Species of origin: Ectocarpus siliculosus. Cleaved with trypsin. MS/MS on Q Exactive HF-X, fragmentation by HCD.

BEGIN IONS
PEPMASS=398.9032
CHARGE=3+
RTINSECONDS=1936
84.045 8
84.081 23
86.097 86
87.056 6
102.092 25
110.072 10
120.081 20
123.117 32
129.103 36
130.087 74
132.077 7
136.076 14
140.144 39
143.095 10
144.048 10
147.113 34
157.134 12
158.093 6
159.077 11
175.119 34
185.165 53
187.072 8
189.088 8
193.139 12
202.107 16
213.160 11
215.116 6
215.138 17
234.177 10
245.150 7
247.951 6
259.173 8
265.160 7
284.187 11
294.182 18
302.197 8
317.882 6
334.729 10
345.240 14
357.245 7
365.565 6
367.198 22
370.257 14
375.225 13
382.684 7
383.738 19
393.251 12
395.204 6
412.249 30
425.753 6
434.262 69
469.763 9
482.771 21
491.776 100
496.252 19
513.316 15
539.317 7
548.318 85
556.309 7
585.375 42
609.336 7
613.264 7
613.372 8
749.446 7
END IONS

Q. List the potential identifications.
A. VLDTPRPAAVR - firm, 99%

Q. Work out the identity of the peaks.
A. 86.097 immonium L/I | 158.093 y(1)-NH3 | 175.119 y(1) | 185.165 a(2) | 213.160 b(2) | 375.225 y(7)-NH3^2 | 383.738 y(7)^2 | 425.753 y(8)-NH3^2 | 434.262 y(8)^2 | 482.771 y(9)-H2O^2 | 491.776 y(9)^2 | 513.316 y(5) | 539.317 y(10)-H2O^2 | 548.318 y(10)^2 | 749.446 y(7)-NH3

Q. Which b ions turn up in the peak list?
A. b2.

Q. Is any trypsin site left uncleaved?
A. Count: 0.

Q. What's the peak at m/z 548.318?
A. m/z 548.318 corresponds to y(10)^2, i.e. the last 10 residues (LDTPRPAAVR), charge 2+.

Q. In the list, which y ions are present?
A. y1, y5, y7, y8, y9 and y10.